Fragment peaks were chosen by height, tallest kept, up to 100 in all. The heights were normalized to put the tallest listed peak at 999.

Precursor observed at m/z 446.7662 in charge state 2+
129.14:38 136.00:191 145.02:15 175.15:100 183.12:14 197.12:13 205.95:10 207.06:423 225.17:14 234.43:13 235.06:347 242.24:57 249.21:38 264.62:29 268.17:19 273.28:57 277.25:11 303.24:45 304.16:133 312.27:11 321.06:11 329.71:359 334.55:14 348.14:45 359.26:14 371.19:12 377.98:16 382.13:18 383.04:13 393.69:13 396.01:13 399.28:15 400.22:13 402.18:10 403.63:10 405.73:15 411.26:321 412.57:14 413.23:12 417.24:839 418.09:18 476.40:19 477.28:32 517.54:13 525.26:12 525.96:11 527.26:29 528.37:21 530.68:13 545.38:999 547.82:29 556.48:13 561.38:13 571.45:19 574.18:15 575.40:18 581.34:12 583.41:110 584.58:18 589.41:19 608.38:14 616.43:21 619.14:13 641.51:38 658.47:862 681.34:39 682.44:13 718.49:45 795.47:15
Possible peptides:
1. AYLKLER (secure, 99%)
Share of listed intensity explained: 82%
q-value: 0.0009
Stretches of unproven order: none
Assignments:
136.00	Imm-Y
175.15	y1
207.06	a2
235.06	b2
273.28	y4^2
304.16	y2
329.71	y5^2
348.14	b3
411.26	y6^2
417.24	y3
418.09	y3 iso1
527.26	y4-H2O
545.38	y4
641.51	y5-NH3
658.47	y5
718.49	b6

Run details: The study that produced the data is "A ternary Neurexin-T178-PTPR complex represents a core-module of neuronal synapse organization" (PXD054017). Species listed for the study: Mus musculus and Rattus norvegicus. The peptides result from digestion with trypsin. Expect fragment mass errors of up to 0.5 m/z.